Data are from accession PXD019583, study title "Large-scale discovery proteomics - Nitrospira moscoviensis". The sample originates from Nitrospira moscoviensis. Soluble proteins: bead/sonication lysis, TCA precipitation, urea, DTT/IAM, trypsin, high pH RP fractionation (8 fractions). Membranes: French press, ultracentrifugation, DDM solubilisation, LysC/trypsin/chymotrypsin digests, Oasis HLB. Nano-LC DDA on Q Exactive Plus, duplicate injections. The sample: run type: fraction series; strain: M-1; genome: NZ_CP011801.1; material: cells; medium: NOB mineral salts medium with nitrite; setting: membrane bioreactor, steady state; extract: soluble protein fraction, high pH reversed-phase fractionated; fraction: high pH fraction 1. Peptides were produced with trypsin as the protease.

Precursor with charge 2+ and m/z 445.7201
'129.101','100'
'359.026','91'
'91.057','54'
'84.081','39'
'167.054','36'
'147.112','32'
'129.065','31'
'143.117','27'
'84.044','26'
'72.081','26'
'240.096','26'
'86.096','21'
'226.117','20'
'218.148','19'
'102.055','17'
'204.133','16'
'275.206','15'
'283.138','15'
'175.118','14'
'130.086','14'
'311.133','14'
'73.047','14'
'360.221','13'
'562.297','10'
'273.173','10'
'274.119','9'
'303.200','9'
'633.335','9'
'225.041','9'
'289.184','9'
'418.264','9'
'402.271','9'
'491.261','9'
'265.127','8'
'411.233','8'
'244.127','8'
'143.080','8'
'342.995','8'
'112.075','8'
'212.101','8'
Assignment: EQAAMAAAK (confidence 99%)
Molecular formula: C36H63N11O13S | Theoretical neutral mass: 889.4328 Da | Intensity explained: 42% | Bond coverage: 7 of 8 | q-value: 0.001 | Measured neutral mass: 889.426 Da | Order taken from the database: E1-Q2
Peak annotations: 129.10 y1-H2O; 84.08 immonium K-NH3; 147.11 y1; 84.04 immonium E-H2O; 240.10 b2-H2O; 218.15 y2; 102.06 a1; 130.09 y1-NH3; 311.13 b3-H2O; 360.22 y4; 562.30 y6; 274.12 AAM internal; 633.34 y7; 289.18 y3; 491.26 y5